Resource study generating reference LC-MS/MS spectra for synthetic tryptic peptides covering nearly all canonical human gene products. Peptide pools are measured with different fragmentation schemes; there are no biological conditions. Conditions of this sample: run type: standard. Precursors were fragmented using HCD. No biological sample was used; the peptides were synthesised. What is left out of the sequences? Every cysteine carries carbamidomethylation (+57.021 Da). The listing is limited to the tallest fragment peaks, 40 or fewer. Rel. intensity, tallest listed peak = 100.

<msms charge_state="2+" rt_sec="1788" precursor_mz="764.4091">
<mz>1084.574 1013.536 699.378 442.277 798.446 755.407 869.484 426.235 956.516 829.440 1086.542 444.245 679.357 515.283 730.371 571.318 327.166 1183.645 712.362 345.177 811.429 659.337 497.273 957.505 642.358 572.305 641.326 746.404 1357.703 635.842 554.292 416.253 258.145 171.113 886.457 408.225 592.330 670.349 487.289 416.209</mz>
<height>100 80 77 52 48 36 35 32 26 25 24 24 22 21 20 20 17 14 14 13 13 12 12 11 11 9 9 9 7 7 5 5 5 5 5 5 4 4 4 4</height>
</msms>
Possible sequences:
1) AVSSVAGSAVGAEPGLR	0.99
PTMs: none; Elemental formula: C64H110N20O23
Annotation: b2 (171.113), b3 (258.145), b4-18 (327.166), b4 (345.177), a5 (416.253), b5-18 (426.235), y4 (442.277), b5 (444.245), a6 (487.289), b6-18 (497.273), b6 (515.283), b7-18 (554.292), y5 (571.318), b7 (572.305), y13^2+ (592.330), y14^2+ (635.842), b8-18 (641.326), y6 (642.358), b8 (659.337), y15-18^2+ (670.349), y15^2+ (679.357), y7 (699.378), b9-18 (712.362), b9 (730.371), parent-18^2+ (755.407), y8 (798.446), b10-18 (811.429), b10 (829.440), y9 (869.484), b11 (886.457), y10 (956.516), b12 (957.505), y11 (1013.536), y12 (1084.574), b13 (1086.542), y13 (1183.645), y15 (1357.703)